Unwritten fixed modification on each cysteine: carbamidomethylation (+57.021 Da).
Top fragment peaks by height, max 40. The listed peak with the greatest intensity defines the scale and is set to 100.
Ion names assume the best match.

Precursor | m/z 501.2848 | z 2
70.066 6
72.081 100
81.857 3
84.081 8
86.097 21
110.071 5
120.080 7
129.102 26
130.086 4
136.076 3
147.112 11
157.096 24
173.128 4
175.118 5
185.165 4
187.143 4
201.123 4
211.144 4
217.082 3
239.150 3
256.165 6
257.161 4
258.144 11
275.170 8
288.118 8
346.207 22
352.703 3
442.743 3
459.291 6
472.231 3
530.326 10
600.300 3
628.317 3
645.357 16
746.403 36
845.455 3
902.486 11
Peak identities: 72.08: immonium V, 84.08: immonium K-NH3, 86.10: immonium L/I, 129.10: a2, 130.09: y1-NH3, 147.11: y1, 157.10: b2, 173.13: internal VT-CO, 201.12: internal VT, 217.08: internal TD, 256.17: b3, 257.16: y2-H2O, 258.14: y2-NH3, 275.17: y2, 288.12: internal TDA, 346.21: y3, 442.74: y9-H2O++, 459.29: y4, 530.33: y5, 645.36: y6, 746.40: y7, 902.49: y9
Best candidate: VGVTDAIAQK
Match confidence: 0.99
Matched intensity: 86%
Bond coverage: 9 of 9
From protein: Succinate--CoA ligase [ADP-forming] subunit beta, mitochondrial (ASPBRDRAFT_165149, A0A1L9UZ11)
Residues: 192-201
Precursor neutral mass: 1000.555 Da
Order taken from the database: none

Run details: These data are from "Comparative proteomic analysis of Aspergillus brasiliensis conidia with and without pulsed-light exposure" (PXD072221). Sample organism: Aspergillus brasiliensis CBS 101740. Conditions of this sample: strain: CBS 101740; material: conidia; treatment: pulsed light; dose: 1.24 J/cm2. Enzymatic digestion was performed using trypsin. Measurements were performed with Q Exactive HF as the instrument.